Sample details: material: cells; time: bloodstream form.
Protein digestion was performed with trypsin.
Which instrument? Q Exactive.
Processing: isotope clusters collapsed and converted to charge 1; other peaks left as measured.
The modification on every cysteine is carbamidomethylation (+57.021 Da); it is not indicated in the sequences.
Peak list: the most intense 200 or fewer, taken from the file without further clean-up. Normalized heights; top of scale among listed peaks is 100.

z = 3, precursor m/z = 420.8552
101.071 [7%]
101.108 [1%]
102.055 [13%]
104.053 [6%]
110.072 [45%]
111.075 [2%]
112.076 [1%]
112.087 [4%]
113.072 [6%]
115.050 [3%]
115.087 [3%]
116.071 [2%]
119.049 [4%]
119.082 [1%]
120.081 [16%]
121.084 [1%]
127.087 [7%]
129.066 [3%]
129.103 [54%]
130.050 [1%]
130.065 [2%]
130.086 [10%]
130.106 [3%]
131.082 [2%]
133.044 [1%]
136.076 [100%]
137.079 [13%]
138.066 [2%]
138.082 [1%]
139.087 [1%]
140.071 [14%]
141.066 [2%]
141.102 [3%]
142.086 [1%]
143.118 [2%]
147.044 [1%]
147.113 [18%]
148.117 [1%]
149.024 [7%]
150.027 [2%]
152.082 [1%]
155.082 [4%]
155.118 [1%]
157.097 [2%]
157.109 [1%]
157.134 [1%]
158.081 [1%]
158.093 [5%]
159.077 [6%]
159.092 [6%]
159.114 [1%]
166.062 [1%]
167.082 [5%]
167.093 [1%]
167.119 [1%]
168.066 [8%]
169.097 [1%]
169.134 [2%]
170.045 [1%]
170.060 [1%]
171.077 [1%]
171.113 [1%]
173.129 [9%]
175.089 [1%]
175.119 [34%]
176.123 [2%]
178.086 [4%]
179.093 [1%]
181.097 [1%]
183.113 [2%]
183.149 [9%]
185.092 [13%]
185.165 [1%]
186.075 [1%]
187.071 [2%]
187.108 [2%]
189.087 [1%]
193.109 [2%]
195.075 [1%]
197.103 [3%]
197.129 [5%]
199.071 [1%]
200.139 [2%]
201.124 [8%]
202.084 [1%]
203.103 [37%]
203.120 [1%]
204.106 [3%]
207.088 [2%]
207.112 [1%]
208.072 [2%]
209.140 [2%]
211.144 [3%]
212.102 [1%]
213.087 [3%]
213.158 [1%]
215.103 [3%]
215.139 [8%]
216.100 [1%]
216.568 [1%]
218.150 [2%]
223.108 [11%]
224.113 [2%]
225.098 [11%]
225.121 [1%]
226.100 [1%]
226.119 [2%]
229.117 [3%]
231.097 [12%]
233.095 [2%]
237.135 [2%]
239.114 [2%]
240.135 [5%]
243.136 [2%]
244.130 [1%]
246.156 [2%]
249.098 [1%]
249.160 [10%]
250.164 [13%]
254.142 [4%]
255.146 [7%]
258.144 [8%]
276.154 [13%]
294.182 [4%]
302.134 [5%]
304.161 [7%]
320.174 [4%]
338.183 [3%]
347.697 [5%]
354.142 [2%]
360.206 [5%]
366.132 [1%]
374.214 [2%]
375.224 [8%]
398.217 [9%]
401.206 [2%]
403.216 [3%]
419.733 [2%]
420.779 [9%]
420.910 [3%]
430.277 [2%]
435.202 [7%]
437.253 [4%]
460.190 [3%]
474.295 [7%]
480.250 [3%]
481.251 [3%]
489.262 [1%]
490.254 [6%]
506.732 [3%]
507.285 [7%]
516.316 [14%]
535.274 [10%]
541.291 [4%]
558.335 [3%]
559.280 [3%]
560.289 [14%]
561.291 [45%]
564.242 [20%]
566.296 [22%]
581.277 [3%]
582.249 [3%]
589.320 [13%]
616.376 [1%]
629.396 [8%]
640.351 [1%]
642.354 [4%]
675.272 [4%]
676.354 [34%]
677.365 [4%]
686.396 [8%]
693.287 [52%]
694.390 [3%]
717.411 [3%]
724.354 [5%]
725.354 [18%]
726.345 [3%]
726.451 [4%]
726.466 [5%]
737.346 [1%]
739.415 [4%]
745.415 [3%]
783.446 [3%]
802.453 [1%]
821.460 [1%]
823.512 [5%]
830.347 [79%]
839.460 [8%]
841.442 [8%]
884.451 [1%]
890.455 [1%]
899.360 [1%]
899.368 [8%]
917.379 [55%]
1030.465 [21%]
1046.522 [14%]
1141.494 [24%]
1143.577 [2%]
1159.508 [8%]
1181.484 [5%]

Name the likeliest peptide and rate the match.
TELSHEEMER, 99%

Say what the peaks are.
102.055  E immonium
104.053  M immonium
110.072  H immonium
111.075  H immonium 13C
112.087  R-NH3 immonium
157.109  y1-H2O+
158.093  y1-NH3+
175.119  y1+
176.123  y1+ 13C
203.103  a2+
204.106  a2+ 13C
213.087  b2-H2O+
231.097  b2+
304.161  y2+
320.174  internal LSH-H2O
338.183  internal LSH
354.142  internal SHE
435.202  y3+
506.732  y8-H2O++
564.242  y4+
675.272  y5-H2O+
693.287  y5+
830.347  y6+
899.368  y7-H2O+
917.379  y7+
1030.465  y8+
1141.494  y9-H2O+
1159.508  y9+

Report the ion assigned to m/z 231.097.
The ion b2+ gives the peak at m/z 231.097; it corresponds to the first 2 residues (TE), charge 1+.

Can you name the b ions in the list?
b2.

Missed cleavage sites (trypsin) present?
The peptide contains none.

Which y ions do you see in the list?
y1, y2, y3, y4, y5, y6, y7, y8 and y9.